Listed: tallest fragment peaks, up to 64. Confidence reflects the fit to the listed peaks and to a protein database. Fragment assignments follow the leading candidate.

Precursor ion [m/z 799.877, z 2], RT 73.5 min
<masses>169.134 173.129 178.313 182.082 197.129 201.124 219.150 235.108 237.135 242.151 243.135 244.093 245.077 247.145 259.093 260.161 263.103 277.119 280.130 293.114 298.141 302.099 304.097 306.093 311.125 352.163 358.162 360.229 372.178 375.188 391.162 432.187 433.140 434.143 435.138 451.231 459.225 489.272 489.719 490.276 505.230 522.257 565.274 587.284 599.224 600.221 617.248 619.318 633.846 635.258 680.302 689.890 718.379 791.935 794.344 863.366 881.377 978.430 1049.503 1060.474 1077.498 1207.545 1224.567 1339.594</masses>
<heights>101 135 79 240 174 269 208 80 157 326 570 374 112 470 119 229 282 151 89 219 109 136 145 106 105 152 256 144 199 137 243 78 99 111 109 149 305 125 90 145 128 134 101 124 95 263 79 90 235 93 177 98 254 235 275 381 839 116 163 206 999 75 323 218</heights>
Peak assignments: 260.161 -> y2 +QL, 375.188 -> y3 +D, 522.257 -> y4 +F, 718.379 -> y6 +PV, 237.135 -> b2 +VH, 352.163 -> b3 +D, 451.231 -> b4 +V, 565.274 -> b5 +N, 680.302 -> b6 +D, 794.344 -> b7 +N, 881.377 -> b8 +S, 978.430 -> b9 +P, 489.719 -> b9++, 1077.498 -> b10 +V, 1224.567 -> b11 +F, 1339.594 -> b12 +D, 242.151 -> y2-H2O, 243.135 -> y2-NH3, 358.162 -> y3-NH3, 505.230 -> y4-NH3, 863.366 -> b8-H2O, 432.187 -> b8-H2O++, 1060.474 -> b10-NH3, 1207.545 -> b11-NH3, 1049.503 -> a10, 169.134 -> internal-PV-CO, 197.129 -> internal-PV, 219.150 -> internal-VF-CO, 235.108 -> internal-FD-CO, 244.093 -> internal-DQ, 247.145 -> internal-VF, 263.103 -> internal-FD, 391.162 -> internal-FDQ, 459.225 -> internal-PVFD, 587.284 -> internal-PVFDQ
Interpretation: VHDVNDNSPVFDQL
Confidence: confident, 99%
Formula: C69H103N19O25
Calculated mass: 1597.7372 Da
Share of listed intensity explained: 68%
Bonds covered: 11 of 13
Observed mass: 1597.739 Da
Residues the ladder does not order: V1-H2, Q13-L14

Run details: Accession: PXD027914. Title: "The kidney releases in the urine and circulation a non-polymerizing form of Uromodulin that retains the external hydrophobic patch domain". Origin (species): Homo sapiens. Recorded for this sample: method: Orbitrap Fusion Lumos, chymotrypsin digest, EThcD. The peptides come from proteins digested with chymotrypsin. Fragmented using HCD.